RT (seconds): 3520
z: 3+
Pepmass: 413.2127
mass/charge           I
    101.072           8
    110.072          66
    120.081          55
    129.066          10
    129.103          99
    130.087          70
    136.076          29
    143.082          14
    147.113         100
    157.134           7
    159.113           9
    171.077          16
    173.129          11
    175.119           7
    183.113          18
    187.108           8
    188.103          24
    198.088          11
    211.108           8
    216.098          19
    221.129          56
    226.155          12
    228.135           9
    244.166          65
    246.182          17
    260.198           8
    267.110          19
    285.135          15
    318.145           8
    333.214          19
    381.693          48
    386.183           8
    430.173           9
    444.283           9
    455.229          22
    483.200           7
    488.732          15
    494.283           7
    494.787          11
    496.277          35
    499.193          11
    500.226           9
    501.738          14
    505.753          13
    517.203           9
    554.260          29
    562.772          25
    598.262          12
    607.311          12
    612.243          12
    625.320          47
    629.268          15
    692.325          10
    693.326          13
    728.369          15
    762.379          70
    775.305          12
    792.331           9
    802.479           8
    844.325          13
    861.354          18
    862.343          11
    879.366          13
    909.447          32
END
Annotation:
147.113,y1
246.182,y2
333.214,y3
496.277,y4
625.320,y5
762.379,y6
381.693,y6^2
909.447,y7
455.229,y7^2
505.753,y8^2
562.772,y9^2
228.135,b2
129.103,y1-H2O
130.087,y1-NH3
607.311,y5-H2O
554.260,y9-NH3^2
211.108,b2-NH3
159.113,internal-SV-CO
187.108,internal-SV
188.103,internal-NT-CO
198.088,internal-NT-H2O
216.098,internal-NT
267.110,internal-HQ(+0.98)
285.135,internal-FH
386.183,internal-TFH
430.173,internal-HQ(+0.98)Y
500.226,internal-NTFH
517.203,internal-HQ(+0.98)YS
110.072,imm. H
120.081,imm. F
136.076,imm. Y
Top hit: INTFHQ(+0.98)YSVK
Probability correct: 99%
Chemical formula: C57H84N14O17
Precursor error: +1.9 ppm
Matched intensity: 67%
Backbone bonds with an ion: 9 of 9
Taxon: Homo sapiens
Measured neutral mass: 1236.616 Da
Order not fixed by the main ion series: none

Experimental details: The sample was taken from Homo sapiens. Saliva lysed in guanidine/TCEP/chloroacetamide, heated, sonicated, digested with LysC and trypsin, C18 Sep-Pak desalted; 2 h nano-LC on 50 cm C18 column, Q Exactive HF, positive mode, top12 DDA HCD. Sample conditions: material: stimulated saliva; extract: LysC and trypsin digest; method: nano-LC C18 reversed phase, Q Exactive HF, top12 DDA HCD. Frag. method: HCD.